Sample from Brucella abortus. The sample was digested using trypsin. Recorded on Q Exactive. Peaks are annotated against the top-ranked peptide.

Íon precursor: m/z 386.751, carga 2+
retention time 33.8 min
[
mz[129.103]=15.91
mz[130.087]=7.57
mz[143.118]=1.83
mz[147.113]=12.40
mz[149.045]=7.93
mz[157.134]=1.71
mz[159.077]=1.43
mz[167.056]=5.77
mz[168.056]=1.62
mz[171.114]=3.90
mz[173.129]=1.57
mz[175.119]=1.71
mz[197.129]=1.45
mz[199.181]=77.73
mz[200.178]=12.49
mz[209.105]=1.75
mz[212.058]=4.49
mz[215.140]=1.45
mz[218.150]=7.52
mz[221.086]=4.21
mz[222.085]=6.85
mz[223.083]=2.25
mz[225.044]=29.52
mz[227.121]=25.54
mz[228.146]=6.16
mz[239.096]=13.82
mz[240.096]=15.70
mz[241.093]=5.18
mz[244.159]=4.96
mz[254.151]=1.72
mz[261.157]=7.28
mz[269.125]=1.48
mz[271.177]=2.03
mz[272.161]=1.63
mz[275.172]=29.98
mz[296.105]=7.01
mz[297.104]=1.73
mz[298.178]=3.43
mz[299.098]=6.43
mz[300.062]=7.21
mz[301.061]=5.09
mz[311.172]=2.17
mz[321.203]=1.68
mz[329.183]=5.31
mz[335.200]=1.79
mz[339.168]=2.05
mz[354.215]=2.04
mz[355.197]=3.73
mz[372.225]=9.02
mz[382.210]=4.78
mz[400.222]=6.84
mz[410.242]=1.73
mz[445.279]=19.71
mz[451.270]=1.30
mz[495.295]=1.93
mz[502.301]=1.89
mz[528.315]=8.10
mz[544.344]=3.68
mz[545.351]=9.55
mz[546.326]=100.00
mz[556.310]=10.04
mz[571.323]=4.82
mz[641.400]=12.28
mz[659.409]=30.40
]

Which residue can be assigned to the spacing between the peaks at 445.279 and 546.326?
The spacing of 101.047 matches threonine (T), whose residue mass is 101.048.

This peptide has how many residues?
The peptide is 8 residues long.

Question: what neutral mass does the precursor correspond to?
Evaluating 2 × (m/z − 1.00728) gives 771.487 Da.

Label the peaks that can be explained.
y1 at 147.113, y2 at 218.150, y3 at 275.172, y5 at 445.279, y6 at 546.326, y7 at 659.409, y1-H2O at 129.103, y1-NH3 at 130.087, y6-H2O at 528.315, y7-H2O at 641.400, y7-H2O++ at 321.203, a2 at 199.181, GL-CO internal at 143.118, TG internal at 159.077, GL internal at 171.114, LT-H2O internal at 197.129, LT internal at 215.140, LTG-H2O internal at 254.151, LTG internal at 272.161, TGLG internal at 329.183

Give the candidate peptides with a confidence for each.
LLTGLGAK - very strong, 99%

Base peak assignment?
m/z 546.326 is due to y6, that is, the last 6 residues (TGLGAK), charge 1+.

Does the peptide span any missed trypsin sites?
None were missed.